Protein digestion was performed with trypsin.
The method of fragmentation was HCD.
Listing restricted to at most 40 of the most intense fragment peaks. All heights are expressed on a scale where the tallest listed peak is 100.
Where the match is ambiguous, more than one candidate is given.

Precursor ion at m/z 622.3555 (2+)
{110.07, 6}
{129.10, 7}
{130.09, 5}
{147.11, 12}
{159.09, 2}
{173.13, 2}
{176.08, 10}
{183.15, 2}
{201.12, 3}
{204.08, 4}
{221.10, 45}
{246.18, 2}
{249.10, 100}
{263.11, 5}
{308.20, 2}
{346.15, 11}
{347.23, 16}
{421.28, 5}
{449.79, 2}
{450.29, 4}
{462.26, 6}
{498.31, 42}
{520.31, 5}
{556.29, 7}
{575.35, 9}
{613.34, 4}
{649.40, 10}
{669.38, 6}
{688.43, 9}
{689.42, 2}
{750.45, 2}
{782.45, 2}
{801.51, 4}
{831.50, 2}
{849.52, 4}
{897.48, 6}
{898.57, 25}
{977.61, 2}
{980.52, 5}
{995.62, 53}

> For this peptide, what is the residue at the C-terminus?
Lysine, written K.

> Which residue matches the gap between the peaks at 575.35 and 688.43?
Subtraction gives 113.08, which matches the residue mass of leucine or isoleucine (L/I) (113.08).

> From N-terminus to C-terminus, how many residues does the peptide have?
Peptide length = 11 residues.

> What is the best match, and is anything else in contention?
[Gln->pyro-Glu]-QHPPLLLDTVK
P(correct): 0.99

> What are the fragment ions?
mz,ion
110.07,H immonium
129.10,y1-H2O
130.09,y1-NH3
147.11,y1
173.13,int. TV-CO
201.12,int. TV
221.10,a2
246.18,y2
249.10,b2
308.20,int. PPL
346.15,b3
347.23,y3
421.28,int. PPLL
449.79,y8++
462.26,y4
498.31,y9++
556.29,b5
575.35,y5
649.40,int. PPLLLD
669.38,b6
688.43,y6
782.45,b7
801.51,y7
897.48,b8
898.57,y8
977.61,y9-H2O
980.52,b9-H2O
995.62,y9

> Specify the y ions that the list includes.
y1, y2, y3, y4, y5, y6, y7, y8 and y9.

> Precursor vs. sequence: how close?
-0.6 ppm, based on a calculated m/z of 622.3559.

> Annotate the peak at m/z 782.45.
The ion observed at m/z 782.45 is b7. It represents the first 7 residues (QHPPLLL), charge 1+.